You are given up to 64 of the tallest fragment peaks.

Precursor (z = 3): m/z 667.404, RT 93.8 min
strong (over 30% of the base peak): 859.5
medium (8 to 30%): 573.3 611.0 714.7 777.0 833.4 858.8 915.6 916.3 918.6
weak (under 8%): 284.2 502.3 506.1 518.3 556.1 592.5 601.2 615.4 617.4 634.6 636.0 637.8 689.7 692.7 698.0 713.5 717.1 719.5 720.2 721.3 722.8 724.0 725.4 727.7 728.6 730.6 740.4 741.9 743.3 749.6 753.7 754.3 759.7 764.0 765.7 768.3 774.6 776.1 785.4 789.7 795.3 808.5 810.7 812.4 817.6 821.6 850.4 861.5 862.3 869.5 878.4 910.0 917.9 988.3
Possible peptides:
- AVIPIEERKFPKTLVLF (confidence 90%)
Chemical formula: C97H158N22O23; Monoisotopic mass: 1999.1870 Da; Matched intensity: 21%; Backbone bonds with an ion: 5 of 16; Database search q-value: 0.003; Protein: Phosphomannomutase (pmm1, Q9UTJ2); Residues: 2-18; Species: Schizosaccharomyces pombe; Measured neutral mass: 1999.190 Da; Order taken from the database: A1-V2, I5-F10, P11-V15, L16-F17
Explained peaks: 284.2 is b3; 573.3 is y14^3; 611.0 is y15^3; 810.7 is y13^2; 817.6 is y7; 858.8 is y14^2; 861.5 is b15^2; 915.6 is y15^2

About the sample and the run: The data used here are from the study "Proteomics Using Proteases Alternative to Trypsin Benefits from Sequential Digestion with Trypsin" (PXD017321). Organism(s): Schizosaccharomyces pombe OY26. Conditions of this sample: strain: oy26; material: whole cell lysate; extract: in-gel digest with AspN. Protein cleavage by Asp-N. Instrument: LTQ Orbitrap Elite (fragmentation by CID). The fragment scans are low resolution (about ±0.5 m/z).